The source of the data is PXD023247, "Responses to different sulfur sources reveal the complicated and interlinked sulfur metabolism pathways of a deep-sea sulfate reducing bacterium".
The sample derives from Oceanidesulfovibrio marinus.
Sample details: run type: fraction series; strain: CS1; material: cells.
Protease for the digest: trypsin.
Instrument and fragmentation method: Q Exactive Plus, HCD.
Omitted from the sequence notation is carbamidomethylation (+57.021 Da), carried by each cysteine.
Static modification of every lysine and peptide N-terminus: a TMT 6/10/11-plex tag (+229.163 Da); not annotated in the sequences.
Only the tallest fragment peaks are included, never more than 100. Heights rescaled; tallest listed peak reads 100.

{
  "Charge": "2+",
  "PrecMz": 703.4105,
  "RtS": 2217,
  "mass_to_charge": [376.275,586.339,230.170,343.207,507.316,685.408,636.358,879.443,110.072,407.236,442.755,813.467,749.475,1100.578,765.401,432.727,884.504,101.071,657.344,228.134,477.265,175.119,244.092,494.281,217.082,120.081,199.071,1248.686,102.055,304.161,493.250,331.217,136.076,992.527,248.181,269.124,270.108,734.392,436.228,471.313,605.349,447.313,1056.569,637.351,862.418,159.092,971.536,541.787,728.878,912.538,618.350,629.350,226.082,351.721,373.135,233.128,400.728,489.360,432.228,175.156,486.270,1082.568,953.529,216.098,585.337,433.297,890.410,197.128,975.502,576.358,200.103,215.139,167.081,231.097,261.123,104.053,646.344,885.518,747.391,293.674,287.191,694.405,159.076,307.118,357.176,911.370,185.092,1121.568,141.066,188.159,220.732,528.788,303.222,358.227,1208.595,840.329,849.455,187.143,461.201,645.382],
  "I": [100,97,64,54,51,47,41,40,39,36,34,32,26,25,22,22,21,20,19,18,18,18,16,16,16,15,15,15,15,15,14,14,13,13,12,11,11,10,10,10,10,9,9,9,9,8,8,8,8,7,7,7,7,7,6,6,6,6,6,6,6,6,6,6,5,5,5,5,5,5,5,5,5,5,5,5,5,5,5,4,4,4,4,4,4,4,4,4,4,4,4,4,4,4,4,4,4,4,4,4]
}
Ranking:
  TYYPYLK | 95%
Molecular formula: C64[13C]8H106N10[15N]2O16
Calculated monoisotopic mass: 1404.8059 Da
Mass error: +0.4 ppm
Explained intensity: 20%
Bond coverage: 5 of 6
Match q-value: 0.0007
Species: Oceanidesulfovibrio marinus
Measured neutral mass: 1404.806 Da
Explained peaks:
136.076 → immonium Y
230.170 → cleaved tag
303.222 → a1
331.217 → b1
376.275 → y1
489.360 → y2
494.281 → b2
629.350 → a3
657.344 → b3
694.405 → precursor-H2O^2
749.475 → y4
912.538 → y5